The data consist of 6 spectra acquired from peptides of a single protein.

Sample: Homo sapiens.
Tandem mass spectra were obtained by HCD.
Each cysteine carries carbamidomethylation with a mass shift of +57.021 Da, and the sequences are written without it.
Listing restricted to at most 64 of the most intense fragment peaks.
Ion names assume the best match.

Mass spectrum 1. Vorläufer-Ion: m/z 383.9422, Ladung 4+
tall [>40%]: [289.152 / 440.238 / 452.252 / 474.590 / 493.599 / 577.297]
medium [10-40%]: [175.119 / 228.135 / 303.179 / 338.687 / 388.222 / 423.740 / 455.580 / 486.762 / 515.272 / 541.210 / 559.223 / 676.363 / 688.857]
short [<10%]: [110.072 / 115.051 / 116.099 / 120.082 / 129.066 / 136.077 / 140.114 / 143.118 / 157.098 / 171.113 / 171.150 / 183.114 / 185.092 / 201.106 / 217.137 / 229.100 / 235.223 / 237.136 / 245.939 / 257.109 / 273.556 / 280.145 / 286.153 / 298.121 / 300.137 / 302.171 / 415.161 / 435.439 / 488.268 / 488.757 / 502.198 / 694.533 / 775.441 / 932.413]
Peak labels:
- 175.12: y1 +R
- 303.18: y2 +Q
- 440.24: y3 +H
- 577.30: y4 +H
- 289.15: y4^2
- 676.36: y5 +V
- 338.69: y5^2
- 775.44: y6 +V
- 388.22: y6^2
- 423.74: y7^2 +A
- 452.25: y8^2 +G
- 185.09: b2 +SP
- 502.20: b5 +MAN(+0.98)
- 559.22: b6 +G
- 286.15: y2-NH3
- 298.12: b3-H2O
- 541.21: b6-H2O
- 157.10: a2
- 129.07: internal GA
- 143.12: internal AV-CO
- 171.11: internal AV
- 201.11: internal PM-CO
- 228.14: internal GAV
- 229.10: internal PM
- 237.14: internal VH
- 300.14: internal PMA
- 110.07: imm(H)
Proposed peptides:
* SPMAN(+0.98)GAGAVVHHQR [very strong, 99%]

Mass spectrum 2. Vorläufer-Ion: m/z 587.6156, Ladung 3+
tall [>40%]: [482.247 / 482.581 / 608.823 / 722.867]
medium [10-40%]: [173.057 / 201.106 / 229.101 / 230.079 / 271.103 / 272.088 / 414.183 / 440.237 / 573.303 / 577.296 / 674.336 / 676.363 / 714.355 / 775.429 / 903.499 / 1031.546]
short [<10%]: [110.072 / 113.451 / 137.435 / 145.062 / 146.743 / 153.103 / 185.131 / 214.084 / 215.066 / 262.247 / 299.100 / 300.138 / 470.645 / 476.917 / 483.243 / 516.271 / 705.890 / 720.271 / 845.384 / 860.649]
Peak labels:
- 440.24: y3 +HQR
- 577.30: y4 +H
- 676.36: y5 +V
- 775.43: y6 +V
- 903.50: y8 +GA
- 1031.55: y10 +GA
- 516.27: y10^2
- 573.30: y11^2 +N
- 608.82: y12^2 +A
- 674.34: y13^2 +M
- 722.87: y14^2 +P
- 173.06: b2 +GD
- 230.08: b3 +G
- 714.36: y14-NH3^2
- 299.10: b4-H2O
- 145.06: a2
- 201.11: internal PM-CO
- 229.10: internal PM
- 300.14: internal PMA
- 414.18: internal PMAN
- 110.07: imm(H)
Proposed peptides:
* GDGSPMANGAGAVVHHQR [very strong, 99%]

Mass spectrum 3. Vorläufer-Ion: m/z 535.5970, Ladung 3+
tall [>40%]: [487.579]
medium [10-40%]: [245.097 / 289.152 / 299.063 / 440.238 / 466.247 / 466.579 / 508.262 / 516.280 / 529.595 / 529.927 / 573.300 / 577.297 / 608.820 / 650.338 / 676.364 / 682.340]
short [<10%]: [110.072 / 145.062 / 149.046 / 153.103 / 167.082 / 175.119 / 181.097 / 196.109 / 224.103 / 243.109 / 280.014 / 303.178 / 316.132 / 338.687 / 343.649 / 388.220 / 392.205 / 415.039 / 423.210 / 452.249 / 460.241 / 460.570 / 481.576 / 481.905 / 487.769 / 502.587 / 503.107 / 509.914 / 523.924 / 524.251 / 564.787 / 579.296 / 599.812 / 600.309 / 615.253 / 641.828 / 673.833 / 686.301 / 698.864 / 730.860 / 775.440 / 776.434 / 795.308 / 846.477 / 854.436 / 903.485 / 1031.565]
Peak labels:
- 175.12: y1 +R
- 303.18: y2 +Q
- 440.24: y3 +H
- 577.30: y4 +H
- 289.15: y4^2
- 676.36: y5 +V
- 338.69: y5^2
- 775.44: y6 +V
- 388.22: y6^2
- 846.48: y7 +A
- 903.49: y8 +G
- 452.25: y8^2
- 487.77: y9^2 +A
- 1031.57: y10 +G
- 516.28: y10^2
- 573.30: y11^2 +N
- 608.82: y12^2 +A
- 682.34: y13^2 +M(+15.99)
- 730.86: y14^2 +P
- 487.58: y14^3
- 145.06: b2 +GS
- 423.21: y3-NH3
- 564.79: y11-NH3^2
- 600.31: y12-NH3^2
- 650.34: y13-CH4SO^2
- 673.83: y13-NH3^2
- 698.86: y14-CH4SO^2
- 224.10: b3-H2O
- 529.60: parent-H2O^3
- 529.93: parent-NH3^3
- 243.11: internal ANG
- 245.10: internal PM(+15.99)
- 316.13: internal PM(+15.99)A
- 110.07: imm(H)
Proposed peptides:
* GSPM(+15.99)ANGAGAVVHHQR [very strong, 99%]

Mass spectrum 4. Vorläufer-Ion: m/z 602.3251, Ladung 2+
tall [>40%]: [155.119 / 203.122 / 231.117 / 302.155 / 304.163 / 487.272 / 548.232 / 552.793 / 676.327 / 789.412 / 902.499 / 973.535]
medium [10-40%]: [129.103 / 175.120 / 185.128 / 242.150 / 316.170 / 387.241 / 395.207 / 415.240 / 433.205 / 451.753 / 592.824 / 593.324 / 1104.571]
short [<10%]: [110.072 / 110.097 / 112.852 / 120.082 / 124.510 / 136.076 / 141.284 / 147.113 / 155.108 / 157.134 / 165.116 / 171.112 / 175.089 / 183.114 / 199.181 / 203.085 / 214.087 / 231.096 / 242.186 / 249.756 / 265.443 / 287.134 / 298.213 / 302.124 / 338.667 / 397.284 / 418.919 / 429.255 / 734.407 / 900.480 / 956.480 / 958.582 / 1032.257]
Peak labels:
- 175.12: y1 +R
- 304.16: y2 +E
- 433.21: y3 +E
- 548.23: y4 +D
- 676.33: y5 +K
- 338.67: y5^2
- 789.41: y6 +L
- 395.21: y6^2
- 902.50: y7 +L
- 451.75: y7^2
- 973.54: y8 +A
- 487.27: y8^2
- 1104.57: y9 +M
- 552.79: y9^2
- 231.12: b2 +VM
- 302.16: b3 +A
- 415.24: b4 +L
- 900.48: b8
- 287.13: y2-NH3
- 203.12: a2
- 387.24: a4
- 593.32: parent-H2O^2
- 157.13: internal AL-CO
- 175.09: internal MA-CO
- 185.13: internal AL
- 203.09: internal MA
- 242.19: internal LK
- 298.21: internal ALL
- 316.17: internal MAL
- 429.26: internal MALL
Proposed peptides:
* VMALLKDEER [very strong, 99%]

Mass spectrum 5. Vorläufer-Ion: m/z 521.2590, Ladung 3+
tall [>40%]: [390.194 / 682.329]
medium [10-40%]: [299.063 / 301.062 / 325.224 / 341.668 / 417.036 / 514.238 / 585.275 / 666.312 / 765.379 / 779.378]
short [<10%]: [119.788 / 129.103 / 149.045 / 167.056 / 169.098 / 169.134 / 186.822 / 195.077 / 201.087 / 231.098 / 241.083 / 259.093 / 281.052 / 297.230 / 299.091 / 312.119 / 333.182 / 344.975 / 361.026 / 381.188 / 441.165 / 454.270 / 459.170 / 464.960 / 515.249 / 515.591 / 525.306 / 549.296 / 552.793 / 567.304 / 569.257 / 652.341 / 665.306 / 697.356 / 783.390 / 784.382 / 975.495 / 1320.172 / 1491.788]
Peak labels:
- 514.24: y4
- 585.28: y5 +A
- 682.33: y6 +P
- 341.67: y6^2
- 779.38: y7 +P
- 390.19: y7^2
- 975.50: y9 +PV
- 652.34: y12^2 +AEK
- 259.09: b2 +EE
- 459.17: b4 +AE
- 783.39: b7 +KPV
- 665.31: y6-NH3
- 381.19: y7-H2O^2
- 241.08: b2-H2O
- 312.12: b3-H2O
- 441.17: b4-H2O
- 569.26: b5-H2O
- 666.31: b6-H2O
- 765.38: b7-H2O
- 231.10: a2
- 169.10: internal PA
- 201.09: internal EA
- 325.22: internal KPV
- 454.27: internal EKPV
Proposed peptides:
* EEAEKPVPPASHRD [very strong, 99%]

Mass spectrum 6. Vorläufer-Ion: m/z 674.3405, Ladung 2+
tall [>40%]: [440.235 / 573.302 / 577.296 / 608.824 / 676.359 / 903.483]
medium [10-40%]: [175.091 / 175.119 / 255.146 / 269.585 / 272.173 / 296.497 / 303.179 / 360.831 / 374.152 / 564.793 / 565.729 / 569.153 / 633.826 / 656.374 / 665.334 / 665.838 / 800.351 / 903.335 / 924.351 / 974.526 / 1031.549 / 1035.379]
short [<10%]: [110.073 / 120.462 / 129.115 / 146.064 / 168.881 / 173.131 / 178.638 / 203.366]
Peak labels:
- 175.12: y1 +R
- 303.18: y2 +Q
- 440.24: y3 +H
- 577.30: y4 +H
- 676.36: y5 +V
- 903.48: y8 +GAV
- 974.53: y9 +A
- 1031.55: y10 +G
- 573.30: y11^2 +N
- 608.82: y12^2 +A
- 374.15: b4
- 564.79: y11-NH3^2
- 175.09: a2
- 665.33: parent-H2O^2
- 665.84: parent-NH3^2
- 110.07: imm(H)
Proposed peptides:
* MANGAGAVVHHQR [very strong, 99%]

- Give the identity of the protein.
  Epsin-3 (EPN3, Q9H201).

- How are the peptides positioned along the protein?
  VMALLKDEER (130-139), EEAEKPVPPASHRD (223-236), GDGSPMANGAGAVVHHQR (261-278), GSPMANGAGAVVHHQR (263-278), SPMANGAGAVVHHQR (264-278), MANGAGAVVHHQR (266-278).

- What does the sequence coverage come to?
  Residue count: 42 covered of 632 total (7%).